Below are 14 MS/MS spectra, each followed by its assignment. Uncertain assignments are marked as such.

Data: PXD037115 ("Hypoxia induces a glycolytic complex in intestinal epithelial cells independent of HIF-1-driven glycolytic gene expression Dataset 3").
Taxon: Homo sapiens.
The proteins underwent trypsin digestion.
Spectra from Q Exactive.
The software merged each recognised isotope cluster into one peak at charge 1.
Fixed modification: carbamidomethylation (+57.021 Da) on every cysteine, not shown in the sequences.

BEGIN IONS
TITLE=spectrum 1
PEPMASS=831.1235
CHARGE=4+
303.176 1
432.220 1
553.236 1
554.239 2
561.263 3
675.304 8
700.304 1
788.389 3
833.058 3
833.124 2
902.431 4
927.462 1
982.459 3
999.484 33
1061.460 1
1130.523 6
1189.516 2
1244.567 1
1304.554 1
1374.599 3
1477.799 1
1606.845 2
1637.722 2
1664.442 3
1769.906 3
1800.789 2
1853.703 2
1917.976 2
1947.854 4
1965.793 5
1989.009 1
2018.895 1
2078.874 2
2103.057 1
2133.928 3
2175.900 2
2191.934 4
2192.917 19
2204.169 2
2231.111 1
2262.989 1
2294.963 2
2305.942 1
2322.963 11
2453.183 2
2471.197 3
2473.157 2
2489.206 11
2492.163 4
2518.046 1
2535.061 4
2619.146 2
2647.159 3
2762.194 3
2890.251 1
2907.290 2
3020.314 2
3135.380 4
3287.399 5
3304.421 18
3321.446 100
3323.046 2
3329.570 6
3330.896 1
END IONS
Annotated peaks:
mz,ion
303.18,y2
432.22,y3
561.26,y4
675.30,y5
788.39,y6
902.43,y7
999.48,y8
1130.52,y9
1244.57,y10
1637.72,y13
1800.79,y14
1947.85,y15
2018.90,y16
2907.29,y23
3135.38,y25
1061.46,b9
1189.52,b10
1374.60,b12
2191.93,b18
2322.96,b19
2647.16,b22
2890.25,b24
982.46,y8-NH3
2305.94,b19-NH3
2619.15,a22
3321.45,prec
Call: ADNNFNKEQQNAFYEILNMPNLNEEQR, carrying a potassium ion in place of a proton (+37.956 Da) at an undetermined site (90%)

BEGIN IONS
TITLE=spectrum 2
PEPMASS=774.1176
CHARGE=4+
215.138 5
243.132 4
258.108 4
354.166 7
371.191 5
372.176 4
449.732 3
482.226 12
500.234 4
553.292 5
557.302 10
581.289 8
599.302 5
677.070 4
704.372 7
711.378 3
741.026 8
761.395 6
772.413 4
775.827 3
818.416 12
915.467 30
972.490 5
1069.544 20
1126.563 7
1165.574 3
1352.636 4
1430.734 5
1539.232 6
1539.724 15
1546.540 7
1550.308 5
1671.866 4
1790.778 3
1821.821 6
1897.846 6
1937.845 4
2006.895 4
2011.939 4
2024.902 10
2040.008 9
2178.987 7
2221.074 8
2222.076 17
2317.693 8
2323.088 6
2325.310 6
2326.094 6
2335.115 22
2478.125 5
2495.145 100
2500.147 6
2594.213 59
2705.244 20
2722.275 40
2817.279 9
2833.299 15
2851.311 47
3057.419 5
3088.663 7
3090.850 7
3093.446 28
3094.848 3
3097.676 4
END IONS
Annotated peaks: none
Call: unidentified

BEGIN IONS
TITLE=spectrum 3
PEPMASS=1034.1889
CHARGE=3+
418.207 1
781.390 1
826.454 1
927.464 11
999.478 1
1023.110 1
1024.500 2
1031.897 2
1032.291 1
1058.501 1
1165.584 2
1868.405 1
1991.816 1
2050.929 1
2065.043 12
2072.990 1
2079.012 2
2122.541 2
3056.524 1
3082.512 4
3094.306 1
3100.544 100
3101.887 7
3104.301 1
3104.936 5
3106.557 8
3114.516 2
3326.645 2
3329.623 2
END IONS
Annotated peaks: none
Call: unassigned

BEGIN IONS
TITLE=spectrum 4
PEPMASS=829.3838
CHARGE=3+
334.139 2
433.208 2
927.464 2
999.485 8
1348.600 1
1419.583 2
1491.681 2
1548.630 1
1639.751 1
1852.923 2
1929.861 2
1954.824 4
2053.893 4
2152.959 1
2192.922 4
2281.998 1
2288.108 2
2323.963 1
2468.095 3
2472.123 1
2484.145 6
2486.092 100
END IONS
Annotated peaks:
mz,ion
1954.82,y15
2053.89,y16
2152.96,y17
2282.00,y18
334.14,b3
1419.58,b12
1548.63,b13
2486.09,prec
Call: GFEVVYM[Oxidation]TEPIDEYCVQQLK plus a sodium ion in place of a proton (+21.982 Da), site not determined (40%); something unlisted (60%)

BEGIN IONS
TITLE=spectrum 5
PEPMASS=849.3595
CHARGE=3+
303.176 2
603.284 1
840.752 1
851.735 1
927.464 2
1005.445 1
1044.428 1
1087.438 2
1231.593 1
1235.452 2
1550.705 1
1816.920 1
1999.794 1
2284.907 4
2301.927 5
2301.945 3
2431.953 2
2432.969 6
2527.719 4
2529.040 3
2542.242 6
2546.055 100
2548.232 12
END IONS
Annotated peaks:
mz,ion
1999.79,y18
1087.44,y20 2+
2301.93,y21
2432.97,y22
1235.45,b11
603.28,y5-NH3
2284.91,y21-NH3
2546.06,prec
Call: IMQSSSEVGYDAMAGDFVNMVEK + a calcium ion in place of two protons (+37.947 Da) (site open) (40%); something unlisted (60%)

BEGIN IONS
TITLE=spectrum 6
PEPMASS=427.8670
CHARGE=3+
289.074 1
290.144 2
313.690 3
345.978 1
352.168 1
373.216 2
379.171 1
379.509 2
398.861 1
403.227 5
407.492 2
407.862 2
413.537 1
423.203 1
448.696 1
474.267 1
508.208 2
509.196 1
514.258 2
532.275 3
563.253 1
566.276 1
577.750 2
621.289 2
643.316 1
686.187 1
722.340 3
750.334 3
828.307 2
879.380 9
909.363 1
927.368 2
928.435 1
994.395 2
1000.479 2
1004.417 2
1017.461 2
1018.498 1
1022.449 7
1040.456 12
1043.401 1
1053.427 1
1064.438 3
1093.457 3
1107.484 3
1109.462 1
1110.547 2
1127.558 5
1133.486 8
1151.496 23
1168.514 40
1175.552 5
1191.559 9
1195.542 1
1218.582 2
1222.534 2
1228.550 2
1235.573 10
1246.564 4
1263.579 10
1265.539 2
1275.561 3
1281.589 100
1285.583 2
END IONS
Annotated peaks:
mz,ion
290.14,y2
403.23,y3
532.28,y4
828.31,y6
927.37,y7
1040.46,y8
1168.51,y9
750.33,b6
879.38,b7
1107.48,b9
514.26,y4-H2O
909.36,y7-H2O
1022.45,y8-H2O
1151.50,y9-NH3
722.34,a6
Call: IQLVEEELDR, carrying a calcium ion in place of two protons (+37.947 Da) at an undetermined site (90%)

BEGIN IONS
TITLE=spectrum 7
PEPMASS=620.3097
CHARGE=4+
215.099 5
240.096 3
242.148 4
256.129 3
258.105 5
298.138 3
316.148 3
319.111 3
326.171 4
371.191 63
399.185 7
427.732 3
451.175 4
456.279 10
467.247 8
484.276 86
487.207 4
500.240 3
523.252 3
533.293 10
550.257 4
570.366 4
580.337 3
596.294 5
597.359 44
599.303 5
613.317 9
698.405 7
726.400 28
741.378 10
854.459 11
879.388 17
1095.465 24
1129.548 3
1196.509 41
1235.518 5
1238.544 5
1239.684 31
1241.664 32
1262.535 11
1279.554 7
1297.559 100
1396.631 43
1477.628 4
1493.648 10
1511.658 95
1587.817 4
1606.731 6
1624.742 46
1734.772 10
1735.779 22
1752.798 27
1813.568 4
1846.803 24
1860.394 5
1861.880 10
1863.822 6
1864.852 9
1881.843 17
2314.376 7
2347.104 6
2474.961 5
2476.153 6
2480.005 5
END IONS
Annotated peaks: none
Call: no reliable match

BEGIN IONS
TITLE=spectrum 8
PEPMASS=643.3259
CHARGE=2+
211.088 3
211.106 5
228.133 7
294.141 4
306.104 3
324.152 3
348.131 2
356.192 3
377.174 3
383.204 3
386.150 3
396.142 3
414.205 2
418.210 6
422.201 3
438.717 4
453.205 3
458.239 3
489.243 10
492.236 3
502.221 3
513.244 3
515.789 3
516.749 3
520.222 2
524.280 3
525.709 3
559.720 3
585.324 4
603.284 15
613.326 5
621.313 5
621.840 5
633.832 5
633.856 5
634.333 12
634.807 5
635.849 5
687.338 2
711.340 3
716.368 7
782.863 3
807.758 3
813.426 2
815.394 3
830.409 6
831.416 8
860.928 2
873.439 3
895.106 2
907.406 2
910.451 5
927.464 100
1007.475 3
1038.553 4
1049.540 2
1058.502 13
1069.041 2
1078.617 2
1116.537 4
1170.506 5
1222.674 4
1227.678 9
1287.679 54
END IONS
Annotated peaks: none
Call: unknown

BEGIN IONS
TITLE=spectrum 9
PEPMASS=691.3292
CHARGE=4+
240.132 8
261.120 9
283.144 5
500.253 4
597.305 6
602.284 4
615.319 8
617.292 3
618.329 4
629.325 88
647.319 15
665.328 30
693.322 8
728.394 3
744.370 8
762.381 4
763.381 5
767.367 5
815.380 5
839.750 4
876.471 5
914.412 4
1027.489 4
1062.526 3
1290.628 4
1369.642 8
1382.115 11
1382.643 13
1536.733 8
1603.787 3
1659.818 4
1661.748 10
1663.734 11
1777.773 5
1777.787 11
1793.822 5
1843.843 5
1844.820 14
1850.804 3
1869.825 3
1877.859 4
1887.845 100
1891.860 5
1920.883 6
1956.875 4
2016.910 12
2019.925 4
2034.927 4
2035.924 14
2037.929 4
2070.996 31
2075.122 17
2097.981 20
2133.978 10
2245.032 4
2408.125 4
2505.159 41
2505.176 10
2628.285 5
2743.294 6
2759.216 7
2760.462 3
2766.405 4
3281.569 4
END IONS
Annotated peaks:
mz,ion
629.33,y5
728.39,y6
1661.75,y13
1887.85,y15
2097.98,y17
2245.03,y18
2408.13,y19
2505.16,y20
665.33,b5
762.38,b6
1920.88,b15
2034.93,b16
2133.98,b17
1869.83,y15-H2O
240.13,b2-H2O
500.25,b4-H2O
647.32,b5-H2O
744.37,b6-H2O
2016.91,b16-H2O
618.33,int(PYFPI)
Call: EKPYFPIPEEYTFIQNVPLEDR, carrying a calcium ion in place of two protons (+37.947 Da) at an undetermined site (40%); something unlisted (60%)

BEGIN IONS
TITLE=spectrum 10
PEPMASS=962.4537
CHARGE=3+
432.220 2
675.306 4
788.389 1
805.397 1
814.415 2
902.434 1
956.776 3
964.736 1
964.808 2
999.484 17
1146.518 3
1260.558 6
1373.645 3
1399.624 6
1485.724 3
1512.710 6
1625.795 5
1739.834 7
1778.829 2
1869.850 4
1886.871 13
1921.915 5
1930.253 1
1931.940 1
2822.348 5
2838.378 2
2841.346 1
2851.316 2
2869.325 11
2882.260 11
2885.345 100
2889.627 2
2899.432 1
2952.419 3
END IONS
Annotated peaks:
mz,ion
432.22,y3
675.31,y5
788.39,y6
902.43,y7
999.48,y8
1146.52,y9
1260.56,y10
1373.65,y11
1778.83,y14
1399.62,b11
1512.71,b12
1625.80,b13
1739.83,b14
1886.87,b15
1869.85,b15-NH3
956.78,prec-NH3 3+
2885.35,prec
Call: FNKEQQNAFYEILNM[Oxidation]PNLNEEQR (90%)
Chemical formula: C125H189N35O42S; Calculated monoisotopic mass: 2884.3450 Da; Share of listed intensity explained: 77%; Order not shown by the fragments: F1-F9, Y10-E11, N19-E20, E21-R23

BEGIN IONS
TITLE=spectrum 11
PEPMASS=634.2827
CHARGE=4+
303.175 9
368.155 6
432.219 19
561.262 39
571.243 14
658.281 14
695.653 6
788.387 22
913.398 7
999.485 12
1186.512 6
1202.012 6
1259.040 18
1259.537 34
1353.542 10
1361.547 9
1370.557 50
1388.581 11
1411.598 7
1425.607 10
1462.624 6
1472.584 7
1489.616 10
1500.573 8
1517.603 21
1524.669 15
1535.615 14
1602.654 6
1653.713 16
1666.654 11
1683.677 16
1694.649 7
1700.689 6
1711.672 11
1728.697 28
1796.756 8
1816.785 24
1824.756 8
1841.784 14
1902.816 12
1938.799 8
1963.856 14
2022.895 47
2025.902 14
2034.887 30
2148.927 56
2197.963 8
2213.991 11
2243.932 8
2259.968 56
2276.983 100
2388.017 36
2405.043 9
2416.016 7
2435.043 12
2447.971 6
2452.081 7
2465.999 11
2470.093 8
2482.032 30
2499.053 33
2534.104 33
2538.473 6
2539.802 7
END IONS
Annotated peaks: none
Call: unknown

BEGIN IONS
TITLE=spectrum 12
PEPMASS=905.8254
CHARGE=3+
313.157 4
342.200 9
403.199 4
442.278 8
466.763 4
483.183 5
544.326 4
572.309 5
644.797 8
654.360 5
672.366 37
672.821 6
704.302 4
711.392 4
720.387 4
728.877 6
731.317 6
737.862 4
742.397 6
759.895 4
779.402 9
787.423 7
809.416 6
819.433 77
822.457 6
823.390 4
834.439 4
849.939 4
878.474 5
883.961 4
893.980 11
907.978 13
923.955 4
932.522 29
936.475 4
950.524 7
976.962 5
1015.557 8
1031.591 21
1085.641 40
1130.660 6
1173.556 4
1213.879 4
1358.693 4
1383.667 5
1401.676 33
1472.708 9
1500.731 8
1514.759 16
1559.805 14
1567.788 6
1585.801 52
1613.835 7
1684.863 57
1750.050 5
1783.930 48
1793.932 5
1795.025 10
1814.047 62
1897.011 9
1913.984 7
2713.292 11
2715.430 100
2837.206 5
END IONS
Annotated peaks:
mz,ion
442.28,y4
672.37,y6
819.43,y7
932.52,y8
466.76,y8 2+
1031.59,y9
1130.66,y10
1173.56,b10
1401.68,b12
1514.76,b13
1585.80,b14
1684.86,b15
1783.93,b16
1897.01,b17
654.36,y6-H2O
1383.67,b12-H2O
1567.79,b14-H2O
883.96,b16-NH3 2+
2715.43,prec
342.20,int(LDL)
Call: IKEDEDDKTVLDLAVVLFETAT[Dehydrated]LR (30%); IKEDEDDKTVLDLAVVLFET[Dehydrated]ATLR (5%); something unlisted (65%)
The peaks do not settle the modification site.

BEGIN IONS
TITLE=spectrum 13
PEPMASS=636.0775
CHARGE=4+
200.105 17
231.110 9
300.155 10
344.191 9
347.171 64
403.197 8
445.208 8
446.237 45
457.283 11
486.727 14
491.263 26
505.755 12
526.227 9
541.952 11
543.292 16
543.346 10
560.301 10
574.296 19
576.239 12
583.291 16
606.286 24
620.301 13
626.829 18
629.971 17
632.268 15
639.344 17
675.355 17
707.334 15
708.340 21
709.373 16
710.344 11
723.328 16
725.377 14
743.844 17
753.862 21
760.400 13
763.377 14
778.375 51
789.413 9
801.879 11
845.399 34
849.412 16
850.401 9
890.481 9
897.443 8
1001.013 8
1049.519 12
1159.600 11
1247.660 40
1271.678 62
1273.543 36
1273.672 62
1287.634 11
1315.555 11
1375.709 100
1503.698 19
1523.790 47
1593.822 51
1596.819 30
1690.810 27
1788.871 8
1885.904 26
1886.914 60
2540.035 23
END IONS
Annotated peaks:
mz,ion
491.26,y4
606.29,y5
707.33,y6
778.38,y7
849.41,y8
1503.70,y14
801.88,y15 2+
845.40,y16 2+
1788.87,y17
1885.90,y18
200.11,b2
347.17,b3
446.24,b4
543.29,b5
1375.71,b13
1593.82,b15
743.84,y14-NH3 2+
639.34,b6-NH3
Call: AQFVPLPVSVSVEFAVAATDCIAK with a sodium ion in place of a proton (+21.982 Da); the site is not settled (90%)

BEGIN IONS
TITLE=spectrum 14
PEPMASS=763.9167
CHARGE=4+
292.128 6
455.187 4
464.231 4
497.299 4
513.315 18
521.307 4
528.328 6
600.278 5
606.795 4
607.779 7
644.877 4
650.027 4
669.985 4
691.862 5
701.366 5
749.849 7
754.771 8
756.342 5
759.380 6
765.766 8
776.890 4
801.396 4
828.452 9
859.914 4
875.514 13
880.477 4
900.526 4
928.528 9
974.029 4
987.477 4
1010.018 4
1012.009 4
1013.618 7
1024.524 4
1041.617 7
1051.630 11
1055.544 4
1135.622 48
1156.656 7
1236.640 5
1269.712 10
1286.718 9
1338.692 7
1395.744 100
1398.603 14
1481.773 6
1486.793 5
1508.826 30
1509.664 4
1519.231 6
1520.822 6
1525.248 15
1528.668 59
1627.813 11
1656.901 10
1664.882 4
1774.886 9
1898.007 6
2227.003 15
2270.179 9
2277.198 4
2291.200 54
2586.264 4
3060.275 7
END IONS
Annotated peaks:
mz,ion
513.32,y5
875.51,y8
1135.62,y10
1395.74,y12
1508.83,y13
828.45,y14 2+
1898.01,y16
292.13,b2
928.53,b8
1041.62,b9
521.31,b9 2+
1269.71,b11
900.53,a8
1013.62,a9
Call: YQQKPVALINNQFLPYPYYAKPAAVR (90%)
Chemical formula: C146H218N36O36; Calculated monoisotopic mass: 3051.6334 Da; Share of listed intensity explained: 40%; Order not shown by the fragments: Y1-Q2, Q3-L8, P15-Y16, P17-Y18, Y19-K21, P22-R26